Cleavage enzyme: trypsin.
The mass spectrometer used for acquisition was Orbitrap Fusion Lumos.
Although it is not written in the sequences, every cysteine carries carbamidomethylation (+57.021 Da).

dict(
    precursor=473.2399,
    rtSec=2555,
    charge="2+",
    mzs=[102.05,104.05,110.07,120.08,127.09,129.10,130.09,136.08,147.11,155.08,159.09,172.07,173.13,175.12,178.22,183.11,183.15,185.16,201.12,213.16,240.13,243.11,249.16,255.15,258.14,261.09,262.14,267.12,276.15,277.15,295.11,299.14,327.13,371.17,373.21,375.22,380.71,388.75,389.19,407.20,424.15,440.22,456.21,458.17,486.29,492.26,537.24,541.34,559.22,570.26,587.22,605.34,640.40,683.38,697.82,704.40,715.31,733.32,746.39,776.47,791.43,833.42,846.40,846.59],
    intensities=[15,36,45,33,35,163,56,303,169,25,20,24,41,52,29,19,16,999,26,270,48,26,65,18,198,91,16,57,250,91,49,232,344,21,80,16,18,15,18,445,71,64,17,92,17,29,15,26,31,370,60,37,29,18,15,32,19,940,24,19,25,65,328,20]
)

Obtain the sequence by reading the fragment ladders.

Neutral mass 944.465 Da (precursor m/z 473.2399, 2+).

We read the y series from the C-terminus, starting from water plus a proton (19.018):
y1 147.11: +128.09 = K
y2 276.15: +129.04 = E
y3 407.20: +131.05 = M
y4 570.26: +163.06 = Y
y5 733.32: +163.06 = Y
y6 846.40: +113.08 = L/I
From the last y ion up to MH+: 99.07 = V

The peptide matched here is VLYYMEK; its mass is calculated as 944.468 Da. Caveat: nothing in these steps tells L from I.

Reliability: almost certain, 99%
Marked peaks: {"102.05": "immonium E", "104.05": "immonium M", "129.10": "y1-H2O", "130.09": "y1-NH3", "136.08": "immonium Y", "147.11": "y1", "185.16": "a2", "213.16": "b2", "249.16": "int LY-CO", "258.14": "y2-H2O", "261.09": "int ME", "267.12": "int YM-CO", "276.15": "y2", "277.15": "int LY", "295.11": "int YM", "299.14": "int YY-CO", "327.13": "int YY", "389.19": "y3-H2O", "407.20": "y3", "424.15": "int YME", "440.22": "int LYY", "458.17": "int YYM", "570.26": "y4", "587.22": "int YYME", "715.31": "y5-H2O", "733.32": "y5", "846.40": "y6"}